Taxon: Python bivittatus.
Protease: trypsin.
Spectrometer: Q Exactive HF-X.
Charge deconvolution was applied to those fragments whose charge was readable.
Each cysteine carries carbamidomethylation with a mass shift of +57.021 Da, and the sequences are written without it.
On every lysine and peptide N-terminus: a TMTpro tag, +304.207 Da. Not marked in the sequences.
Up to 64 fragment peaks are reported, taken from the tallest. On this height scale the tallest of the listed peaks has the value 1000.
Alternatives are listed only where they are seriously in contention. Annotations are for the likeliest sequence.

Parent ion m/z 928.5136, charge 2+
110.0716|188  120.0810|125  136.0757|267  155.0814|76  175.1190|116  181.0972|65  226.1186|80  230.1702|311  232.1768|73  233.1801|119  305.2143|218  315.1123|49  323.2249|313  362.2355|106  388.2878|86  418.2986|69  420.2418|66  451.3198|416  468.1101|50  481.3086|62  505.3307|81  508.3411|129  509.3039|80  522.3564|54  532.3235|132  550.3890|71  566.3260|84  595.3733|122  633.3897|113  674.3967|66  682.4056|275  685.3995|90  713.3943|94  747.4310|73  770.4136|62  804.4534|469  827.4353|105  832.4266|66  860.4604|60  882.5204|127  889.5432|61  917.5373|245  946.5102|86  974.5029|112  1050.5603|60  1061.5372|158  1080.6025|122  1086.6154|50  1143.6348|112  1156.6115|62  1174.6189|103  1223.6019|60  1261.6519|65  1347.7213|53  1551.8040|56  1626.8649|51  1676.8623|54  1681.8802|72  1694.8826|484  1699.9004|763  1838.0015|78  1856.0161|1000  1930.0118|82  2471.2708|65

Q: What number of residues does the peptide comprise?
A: Length: 13 residues.

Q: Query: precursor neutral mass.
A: In daltons, 1855.013, from (m/z − 1.00728) × 2.

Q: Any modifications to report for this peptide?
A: No modifications to list.

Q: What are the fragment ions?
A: imm. F 120.0810; tag ion 305.2143; b(1) 362.2355; y(1) 451.3198; a(2) 481.3086; y(2) 508.3411; b(2) 509.3039; b(3) 566.3260; y(3) 595.3733; y(4) 682.4056; a(4) 685.3995; b(4) 713.3943; b(5) 770.4136; b(6) 827.4353; y(6) 882.5204; a(7) 946.5102; b(7) 974.5029; b(8) 1061.5372; y(8) 1086.6154; y(9) 1143.6348; b(9)-H2O 1156.6115; b(9) 1174.6189; b(10) 1261.6519; y(11) 1347.7213; prec 1856.0161

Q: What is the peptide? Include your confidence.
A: GFGFGGFSISSGK (prob. 99%)

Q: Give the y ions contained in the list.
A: y1, y2, y3, y4, y6, y8, y9 and y11.

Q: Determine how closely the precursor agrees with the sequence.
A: Calc. m/z 928.5135, error +0.1 ppm.

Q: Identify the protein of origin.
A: ATP-dependent RNA helicase DDX42 (DDX42, A0A9F2R228), residues 13 to 25.